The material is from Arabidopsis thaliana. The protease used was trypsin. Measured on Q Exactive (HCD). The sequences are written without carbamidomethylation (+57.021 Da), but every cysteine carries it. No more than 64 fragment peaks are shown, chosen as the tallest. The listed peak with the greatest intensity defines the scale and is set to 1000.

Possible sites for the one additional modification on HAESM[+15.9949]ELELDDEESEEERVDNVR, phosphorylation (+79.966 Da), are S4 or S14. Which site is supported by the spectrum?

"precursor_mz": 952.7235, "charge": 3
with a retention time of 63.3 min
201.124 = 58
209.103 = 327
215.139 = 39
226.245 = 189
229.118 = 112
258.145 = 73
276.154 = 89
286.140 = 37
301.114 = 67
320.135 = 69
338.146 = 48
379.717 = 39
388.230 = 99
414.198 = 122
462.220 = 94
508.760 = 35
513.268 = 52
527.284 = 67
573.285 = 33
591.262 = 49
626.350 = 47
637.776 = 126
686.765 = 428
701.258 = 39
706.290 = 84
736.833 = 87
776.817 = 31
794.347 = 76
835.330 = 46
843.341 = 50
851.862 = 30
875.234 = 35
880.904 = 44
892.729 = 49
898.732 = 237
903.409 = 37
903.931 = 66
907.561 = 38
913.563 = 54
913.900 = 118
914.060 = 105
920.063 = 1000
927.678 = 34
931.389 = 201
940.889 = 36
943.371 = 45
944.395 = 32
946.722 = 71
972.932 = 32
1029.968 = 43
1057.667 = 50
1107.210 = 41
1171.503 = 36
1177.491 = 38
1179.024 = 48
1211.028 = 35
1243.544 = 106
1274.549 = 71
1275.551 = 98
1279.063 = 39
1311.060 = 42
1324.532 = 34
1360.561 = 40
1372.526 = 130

Site assignment: S14 (HAESM[+15.9949]ELELDDEES[+79.9663]EEERVDNVR). Take b6 at 701.258, y13++ at 843.341 and b10 at 1171.503: this evidence fits S14 and not S4.

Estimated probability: 99%
Peaks accounted for:
mz,ion
201.12,LD-CO internal
209.10,b2
229.12,LD internal
320.14,b3-H2O
338.15,b3
379.72,y6++
388.23,y3
508.76,y8++
573.29,y9++
701.26,b6
736.83,y12-H3PO4++
776.82,y12-H2O++
794.35,y13-H3PO4++
843.34,y13++
851.86,y14-H3PO4++
920.06,p-H3PO4+++
931.39,p-CH4SO+++
946.72,p-H2O+++
972.93,y16-H3PO4++
1171.50,b10
1211.03,y20-H3PO4++
1275.55,y21-H3PO4++
1311.06,y22-H3PO4++
1324.53,y21++